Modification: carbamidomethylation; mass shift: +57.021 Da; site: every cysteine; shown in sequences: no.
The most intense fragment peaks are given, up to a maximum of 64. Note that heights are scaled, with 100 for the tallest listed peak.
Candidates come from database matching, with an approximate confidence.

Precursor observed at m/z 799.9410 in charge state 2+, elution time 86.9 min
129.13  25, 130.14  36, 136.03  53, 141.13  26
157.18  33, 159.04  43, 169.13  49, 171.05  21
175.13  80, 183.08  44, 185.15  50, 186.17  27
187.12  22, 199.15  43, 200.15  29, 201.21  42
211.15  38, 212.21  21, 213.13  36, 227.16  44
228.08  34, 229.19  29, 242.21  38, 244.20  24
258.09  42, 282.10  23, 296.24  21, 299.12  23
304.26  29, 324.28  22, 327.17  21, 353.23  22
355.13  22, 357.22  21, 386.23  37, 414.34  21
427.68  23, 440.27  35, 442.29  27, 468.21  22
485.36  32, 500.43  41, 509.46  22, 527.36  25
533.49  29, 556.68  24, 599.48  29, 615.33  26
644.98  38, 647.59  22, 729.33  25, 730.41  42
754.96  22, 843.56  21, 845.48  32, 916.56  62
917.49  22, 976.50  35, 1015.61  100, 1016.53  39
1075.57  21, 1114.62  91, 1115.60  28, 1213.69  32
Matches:
1. SGLQVVVADDDVLLR (99%)
PTMs: none; Formula: C69H119N19O24; Calculated mass: 1597.8675 Da; Error: -0.1 ppm; Intensity explained: 36%; Bond coverage: 10 of 14; Source protein: Two-component system response regulator (MSMEI_0957, I7FXE1); Species: Mycolicibacterium smegmatis; Measured neutral mass: 1597.867 Da; Stretches of unproven order: S1-L3, V12-L14
Peak assignments: y9 1015.61, y10 1114.62, y1 175.13, y8 916.56, y6 730.41, b3 258.09, y4 500.43, y9 M+1 1016.53, b4 386.23, y1-H2O 157.18, y11 1213.69, b5 485.36, y7 845.48, y10 M+1 1115.60, y5 615.33, y8 M+1 917.49, b5-NH3 468.21, y7-H2O++ 414.34

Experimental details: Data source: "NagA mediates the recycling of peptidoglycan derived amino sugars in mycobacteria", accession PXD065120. Material from Mycolicibacterium smegmatis was analysed. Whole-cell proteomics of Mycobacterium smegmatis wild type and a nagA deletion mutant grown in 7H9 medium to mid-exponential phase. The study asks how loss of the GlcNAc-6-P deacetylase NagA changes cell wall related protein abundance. Sample conditions: material: whole cells; medium: Middlebrook 7H9; time: mid-exponential phase (OD600 0.8); genotype: wild type. Protease: trypsin. Tandem mass spectra were obtained on Orbitrap Fusion. Low-resolution MS/MS; allow 0.5 m/z on fragment masses.